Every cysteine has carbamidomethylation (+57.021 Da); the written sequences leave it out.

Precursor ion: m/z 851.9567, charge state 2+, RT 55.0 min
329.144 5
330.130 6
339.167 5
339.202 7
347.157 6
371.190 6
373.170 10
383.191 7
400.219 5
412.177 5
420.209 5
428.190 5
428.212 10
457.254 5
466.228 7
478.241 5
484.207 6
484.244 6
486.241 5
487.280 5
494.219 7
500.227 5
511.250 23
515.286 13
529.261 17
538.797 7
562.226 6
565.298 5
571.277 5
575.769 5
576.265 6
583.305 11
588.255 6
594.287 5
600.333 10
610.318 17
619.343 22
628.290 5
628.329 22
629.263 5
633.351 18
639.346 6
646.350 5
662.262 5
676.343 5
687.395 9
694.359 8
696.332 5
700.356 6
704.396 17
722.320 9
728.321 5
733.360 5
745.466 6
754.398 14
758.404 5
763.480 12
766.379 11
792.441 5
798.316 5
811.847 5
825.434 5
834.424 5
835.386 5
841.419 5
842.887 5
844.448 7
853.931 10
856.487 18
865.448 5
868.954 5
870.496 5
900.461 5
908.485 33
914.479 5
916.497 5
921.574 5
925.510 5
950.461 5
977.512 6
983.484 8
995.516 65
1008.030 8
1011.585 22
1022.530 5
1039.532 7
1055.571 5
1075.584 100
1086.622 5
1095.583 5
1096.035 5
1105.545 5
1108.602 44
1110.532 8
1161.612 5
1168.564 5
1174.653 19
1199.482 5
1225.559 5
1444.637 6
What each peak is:
  329.144 internal VGDG
  371.190 internal DGVV
  373.170 b4
  412.177 b5-H2O
  511.250 b6-H2O
  529.261 b6
  600.333 a7
  610.318 b7-H2O
  619.343 y5
  628.329 b7
  766.379 y6
  865.448 y7
  1011.585 y9-CH4SO
  1075.584 y9
  1174.653 y10
Peptide: TVGDGVVPLVM[Oxidation]PFVEK
How sure: high, 90%
Theoretical neutral mass: 1701.9011 Da; Bond coverage: 6 of 15; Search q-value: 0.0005; Neutral mass: 1701.899 Da

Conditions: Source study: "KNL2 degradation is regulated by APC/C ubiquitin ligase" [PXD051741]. The sample was obtained from Arabidopsis thaliana. Conditions of this sample: extract: IgG bead affinity purification, in-gel tryptic digest. The sample was digested using trypsin. Source instrument: maXis.